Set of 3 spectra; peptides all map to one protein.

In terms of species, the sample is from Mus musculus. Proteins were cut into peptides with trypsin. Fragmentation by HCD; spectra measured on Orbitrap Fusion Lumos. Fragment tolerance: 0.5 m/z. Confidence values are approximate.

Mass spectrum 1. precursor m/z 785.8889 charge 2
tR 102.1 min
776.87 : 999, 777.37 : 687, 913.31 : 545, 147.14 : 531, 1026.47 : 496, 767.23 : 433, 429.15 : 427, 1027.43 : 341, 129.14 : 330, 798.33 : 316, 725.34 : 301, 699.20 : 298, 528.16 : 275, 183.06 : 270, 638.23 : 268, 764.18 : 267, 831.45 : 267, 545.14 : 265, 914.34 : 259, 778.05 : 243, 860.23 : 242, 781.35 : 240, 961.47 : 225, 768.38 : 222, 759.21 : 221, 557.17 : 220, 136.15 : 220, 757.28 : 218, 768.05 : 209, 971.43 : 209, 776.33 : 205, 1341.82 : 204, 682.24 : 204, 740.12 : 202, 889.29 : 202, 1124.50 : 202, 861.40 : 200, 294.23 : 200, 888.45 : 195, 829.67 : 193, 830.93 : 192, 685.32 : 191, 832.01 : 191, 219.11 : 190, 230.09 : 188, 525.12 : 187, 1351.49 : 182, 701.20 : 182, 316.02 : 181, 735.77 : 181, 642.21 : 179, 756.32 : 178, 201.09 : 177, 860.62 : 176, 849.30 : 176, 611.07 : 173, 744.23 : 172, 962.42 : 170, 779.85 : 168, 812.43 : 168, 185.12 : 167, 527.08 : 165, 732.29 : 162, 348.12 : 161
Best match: QTSEVIDVYEIM(ox)K
Probability: 99%
Peak assignments:
129.14 → y1-H2O
147.14 → y1
230.09 → b2
429.15 → b4-NH3
527.08 → b5-H2O
528.16 → b5-NH3
545.14 → b5
682.24 → y5-NH3
699.20 → y5
756.32 → b7-NH3
776.87 → p-H2O++
798.33 → y6
913.31 → y7
914.34 → y7 isotope
1026.47 → y8
1027.43 → y8 isotope

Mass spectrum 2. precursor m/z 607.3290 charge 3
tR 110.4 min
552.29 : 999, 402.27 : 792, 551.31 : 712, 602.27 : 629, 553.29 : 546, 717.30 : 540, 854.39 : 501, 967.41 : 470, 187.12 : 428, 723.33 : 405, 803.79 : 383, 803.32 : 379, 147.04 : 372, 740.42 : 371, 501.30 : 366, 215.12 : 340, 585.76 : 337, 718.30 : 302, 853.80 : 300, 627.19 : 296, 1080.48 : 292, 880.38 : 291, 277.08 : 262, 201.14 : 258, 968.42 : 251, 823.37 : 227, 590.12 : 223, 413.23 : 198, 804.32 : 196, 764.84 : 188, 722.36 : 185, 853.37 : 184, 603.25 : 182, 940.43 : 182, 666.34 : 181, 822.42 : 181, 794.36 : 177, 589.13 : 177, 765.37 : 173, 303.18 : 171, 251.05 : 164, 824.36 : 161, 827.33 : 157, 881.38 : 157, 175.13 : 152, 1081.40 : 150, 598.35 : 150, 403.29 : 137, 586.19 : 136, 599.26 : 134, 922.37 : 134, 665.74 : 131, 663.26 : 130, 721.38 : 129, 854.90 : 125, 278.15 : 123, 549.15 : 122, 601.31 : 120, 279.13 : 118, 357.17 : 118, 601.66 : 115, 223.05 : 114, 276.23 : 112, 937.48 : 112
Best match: LTFQHILSYDTVVQR
Probability: 99%
Peak assignments:
175.13 → y1
187.12 → a2
215.12 → b2
251.05 → y4++
303.18 → y2
402.27 → y3
403.29 → y3 isotope
501.30 → y4
552.29 → b9++
602.27 → y5
603.25 → y5 isotope
627.19 → b5
666.34 → y11++
717.30 → y6
718.30 → y6 isotope
722.36 → b6-H2O
723.33 → b6-NH3
740.42 → b6
803.79 → y13++
823.37 → b14++
853.37 → b7
854.39 → y14++
880.38 → y7
881.38 → y7 isotope
940.43 → b8
967.41 → y8
968.42 → y8 isotope
1080.48 → y9
1081.40 → y9 isotope

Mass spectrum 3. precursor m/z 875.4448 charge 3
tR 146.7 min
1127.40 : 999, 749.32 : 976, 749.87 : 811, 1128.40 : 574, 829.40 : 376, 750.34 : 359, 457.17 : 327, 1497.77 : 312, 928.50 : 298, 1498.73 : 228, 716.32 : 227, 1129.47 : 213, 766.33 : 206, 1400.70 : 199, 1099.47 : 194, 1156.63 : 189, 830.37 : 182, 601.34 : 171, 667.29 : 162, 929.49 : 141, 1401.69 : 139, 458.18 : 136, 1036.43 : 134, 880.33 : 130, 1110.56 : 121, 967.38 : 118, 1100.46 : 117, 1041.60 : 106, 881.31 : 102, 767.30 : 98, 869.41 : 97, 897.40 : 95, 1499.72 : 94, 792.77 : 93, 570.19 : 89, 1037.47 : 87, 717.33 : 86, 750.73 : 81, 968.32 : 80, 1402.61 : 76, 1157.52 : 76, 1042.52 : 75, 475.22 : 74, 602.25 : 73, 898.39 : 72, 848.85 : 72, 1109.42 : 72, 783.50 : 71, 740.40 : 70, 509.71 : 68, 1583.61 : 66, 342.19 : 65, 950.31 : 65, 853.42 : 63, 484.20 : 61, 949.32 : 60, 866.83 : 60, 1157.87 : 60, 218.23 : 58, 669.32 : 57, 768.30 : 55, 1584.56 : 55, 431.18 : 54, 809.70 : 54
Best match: RFESFVNSC(cam)PPFDIVIDGLNVAK
Probability: 99%
Peak assignments:
218.23 → y2
431.18 → y4
484.20 → b8++
601.34 → y6
602.25 → y6 isotope
667.29 → b5
716.32 → y7
717.33 → y7 isotope
740.40 → y14-H2O++
749.32 → y14++
766.33 → b6
767.30 → b6 isotope
783.50 → b13-H2O++
792.77 → b13++
829.40 → y8
830.37 → y8 isotope
848.85 → b14++
869.41 → p-H2O+++
880.33 → b7
928.50 → y9
929.49 → y9 isotope
949.32 → b8-H2O
950.31 → b8-NH3
967.38 → b8
968.32 → b8 isotope
1041.60 → y10
1042.52 → y10 isotope
1099.47 → a9
1109.42 → b9-H2O
1127.40 → b9
1128.40 → b9 isotope
1156.63 → y11
1157.52 → y11 isotope
1400.70 → y13
1401.69 → y13 isotope
1497.77 → y14
1498.73 → y14 isotope
1583.61 → b13
1584.56 → b13 isotope

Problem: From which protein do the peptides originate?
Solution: Mitochondrial ribonuclease P catalytic subunit (Prorp, Q8JZY4).

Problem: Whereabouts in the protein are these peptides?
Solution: QTSEVIDVYEIMK (187-199), RFESFVNSCPPFDIVIDGLNVAK (390-412), LTFQHILSYDTVVQR (534-548).

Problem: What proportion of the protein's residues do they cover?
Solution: 51 of 584 amino acid residues (9%).